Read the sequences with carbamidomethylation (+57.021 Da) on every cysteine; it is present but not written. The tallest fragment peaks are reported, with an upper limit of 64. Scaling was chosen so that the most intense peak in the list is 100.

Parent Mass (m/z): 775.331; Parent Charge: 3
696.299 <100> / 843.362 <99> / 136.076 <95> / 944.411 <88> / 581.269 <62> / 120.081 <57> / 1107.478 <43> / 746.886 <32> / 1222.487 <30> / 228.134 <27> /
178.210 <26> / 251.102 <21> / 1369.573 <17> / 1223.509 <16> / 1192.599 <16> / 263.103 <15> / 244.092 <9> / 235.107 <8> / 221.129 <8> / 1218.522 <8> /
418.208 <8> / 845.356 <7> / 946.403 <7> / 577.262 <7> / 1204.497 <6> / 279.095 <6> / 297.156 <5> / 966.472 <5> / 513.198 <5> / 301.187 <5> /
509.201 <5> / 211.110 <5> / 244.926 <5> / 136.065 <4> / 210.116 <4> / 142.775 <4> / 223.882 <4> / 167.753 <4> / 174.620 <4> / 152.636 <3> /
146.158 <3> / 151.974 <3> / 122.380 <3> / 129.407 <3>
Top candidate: VQSFDQSYFDYTFDYNRE
Match confidence: 99%
Monoisotopic mass: 2322.9706 Da
Share of listed intensity explained: 76%
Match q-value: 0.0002
From protein: Eukaryotic translation initiation factor 3 subunit I (LOC113494477, A0A7E5VK21)
Residues: 312-329
Order taken from the database: V1-Q2, S3-D5, Q6-Y8, F9-D10, N16-E18
Peak identities: 696.299 y5; 843.362 y6; 136.076 immonium Y; 944.411 y7; 581.269 y4; 120.081 immonium F; 1107.478 y8; 228.134 b2; 251.102 internal SY; 1369.573 y10; 263.103 internal FD; 244.092 internal DQ; 235.107 internal SF; 418.208 y3; 577.262 b5; 1204.497 y9-H2O; 297.156 b3-H2O; 513.198 internal SYFD; 211.110 b2-NH3

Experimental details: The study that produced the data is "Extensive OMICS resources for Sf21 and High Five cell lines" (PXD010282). The study covers Spodoptera frugiperda and Trichoplusia ni. The sample: strain: High Five; material: cells; extract: tryptic peptides, high pH reversed-phase prefractionated; method: MaxQuant Andromeda peak list, HCD FTMS. Proteolysis: trypsin. Charge deconvolution was applied to those fragments whose charge was readable.